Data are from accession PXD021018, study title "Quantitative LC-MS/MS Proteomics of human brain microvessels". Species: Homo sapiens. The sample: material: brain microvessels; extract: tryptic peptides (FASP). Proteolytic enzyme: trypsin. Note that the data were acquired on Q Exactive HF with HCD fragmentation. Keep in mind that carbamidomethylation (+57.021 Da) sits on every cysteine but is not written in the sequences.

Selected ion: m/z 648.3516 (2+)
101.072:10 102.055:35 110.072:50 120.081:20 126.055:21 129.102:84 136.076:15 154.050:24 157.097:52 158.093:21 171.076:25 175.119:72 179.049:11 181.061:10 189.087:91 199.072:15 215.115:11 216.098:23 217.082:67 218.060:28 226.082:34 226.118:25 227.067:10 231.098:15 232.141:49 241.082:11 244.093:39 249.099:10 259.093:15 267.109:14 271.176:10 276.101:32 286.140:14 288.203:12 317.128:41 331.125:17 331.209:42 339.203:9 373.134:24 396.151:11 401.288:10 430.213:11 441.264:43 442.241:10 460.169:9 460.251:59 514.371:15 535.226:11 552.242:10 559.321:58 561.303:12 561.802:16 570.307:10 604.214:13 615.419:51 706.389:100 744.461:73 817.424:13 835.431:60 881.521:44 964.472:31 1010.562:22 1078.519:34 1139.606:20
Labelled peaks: 175.119 -> y1 +R, 288.203 -> y2 +L, 401.288 -> y3 +L, 514.371 -> y4 +L, 615.419 -> y5 +T, 744.461 -> y6 +E, 881.521 -> y7 +H, 441.264 -> y7^2, 1010.562 -> y8 +E, 1139.606 -> y9 +E, 570.307 -> y9^2, 157.097 -> b2 +GV, 286.140 -> b3 +E, 552.242 -> b5 +EH, 158.093 -> y1-17, 271.176 -> y2-17, 129.102 -> a2, 396.151 -> internal EEH, 102.055 -> imm(E), 110.072 -> imm(H)
Proposed peptide: GVEEHETLLLR, secure
Modified residues: none; Theoretical neutral mass: 1294.6881 Da; Error: +0.4 ppm; Share of listed intensity explained: 36%; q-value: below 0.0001; Source protein: Talin-1 (TLN1, Q9Y490); Position in protein: 184-194; Organism: Homo sapiens; Measured neutral mass: 1294.689 Da; Stretches of unproven order: G1-V2